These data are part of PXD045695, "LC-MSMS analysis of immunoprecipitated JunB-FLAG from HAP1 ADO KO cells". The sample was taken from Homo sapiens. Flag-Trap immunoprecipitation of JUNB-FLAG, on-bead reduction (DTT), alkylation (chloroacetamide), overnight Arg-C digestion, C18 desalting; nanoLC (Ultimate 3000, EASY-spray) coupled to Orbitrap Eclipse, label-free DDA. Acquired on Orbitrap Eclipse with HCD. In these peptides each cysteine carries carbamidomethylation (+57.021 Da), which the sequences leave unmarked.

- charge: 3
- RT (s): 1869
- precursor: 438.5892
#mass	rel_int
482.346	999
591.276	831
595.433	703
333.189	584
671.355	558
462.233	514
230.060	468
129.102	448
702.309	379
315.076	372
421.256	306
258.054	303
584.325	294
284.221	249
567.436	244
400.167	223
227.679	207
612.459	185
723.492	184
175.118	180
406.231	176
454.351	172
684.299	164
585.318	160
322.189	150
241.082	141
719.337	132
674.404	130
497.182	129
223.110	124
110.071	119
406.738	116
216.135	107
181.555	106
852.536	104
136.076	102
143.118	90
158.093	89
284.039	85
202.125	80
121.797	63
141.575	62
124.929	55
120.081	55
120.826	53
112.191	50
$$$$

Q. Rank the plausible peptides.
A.
- LRVLLQEEGTR, probability 0.99

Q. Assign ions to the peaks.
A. {"b4": 482.346, "y5": 591.276, "b5": 595.433, "y3": 333.189, "y4": 462.233, "y6-NH3": 702.309, "a5": 567.436, "b6": 723.492, "y1": 175.118, "a4": 454.351, "y6": 719.337, "y4-NH3 2+": 223.110, "b7": 852.536, "y1-NH3": 158.093}

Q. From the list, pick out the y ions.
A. y1, y3, y4, y5 and y6.